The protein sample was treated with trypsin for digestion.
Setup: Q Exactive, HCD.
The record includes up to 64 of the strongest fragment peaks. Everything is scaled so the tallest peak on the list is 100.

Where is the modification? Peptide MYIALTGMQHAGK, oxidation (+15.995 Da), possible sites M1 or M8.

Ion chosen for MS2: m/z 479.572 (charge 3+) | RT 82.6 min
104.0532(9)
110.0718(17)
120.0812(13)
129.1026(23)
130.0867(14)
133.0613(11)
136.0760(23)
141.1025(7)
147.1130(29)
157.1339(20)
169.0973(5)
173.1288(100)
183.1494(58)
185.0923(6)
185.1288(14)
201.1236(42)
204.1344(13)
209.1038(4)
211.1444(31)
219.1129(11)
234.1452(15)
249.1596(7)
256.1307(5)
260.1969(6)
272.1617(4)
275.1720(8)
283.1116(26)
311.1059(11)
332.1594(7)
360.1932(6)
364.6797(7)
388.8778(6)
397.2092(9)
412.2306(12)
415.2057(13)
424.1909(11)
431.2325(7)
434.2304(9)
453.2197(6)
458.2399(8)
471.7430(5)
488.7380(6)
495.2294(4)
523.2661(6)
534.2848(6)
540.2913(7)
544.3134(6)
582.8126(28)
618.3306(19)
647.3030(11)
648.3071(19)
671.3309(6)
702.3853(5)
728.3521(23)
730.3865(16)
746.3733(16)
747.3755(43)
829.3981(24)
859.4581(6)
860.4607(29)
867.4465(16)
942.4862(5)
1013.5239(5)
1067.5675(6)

Fits M1, not M8: y8²⁺ at 415.2057, y7 at 728.3521 and y8 at 829.3981. Site = M1; peptide = M[Oxidation]YIALTGMQHAGK.

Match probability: 99%
Ions assigned:
y1	147.1130
a2	283.1116
y8	829.3981
y1-H2O	129.1026
imm. Y	136.0760
y7	728.3521
imm. H	110.0718
y1-NH3	130.0867
y2	204.1344
y8²⁺	415.2057
y4	412.2306
b2	311.1059
b3	424.1909
imm. M	104.0532
y3	275.1720
precursor-CH4SO³⁺	458.2399
y7²⁺	364.6797
y5	540.2913
b4-CH4SO	431.2325
y5-NH3	523.2661
b3-CH4SO	360.1932
y6	671.3309
b5-CH4SO	544.3134
y10	1013.5239
y9²⁺	471.7430
b7-CH4SO	702.3853
y9	942.4862
b4	495.2294
Looks chimeric with: SLAPSIHGHEFIK (3+, m/z 479.26): b2 201.1236, y2 260.1969, b3 272.1617, y6 730.3865, y7 867.4465, y9 1067.5675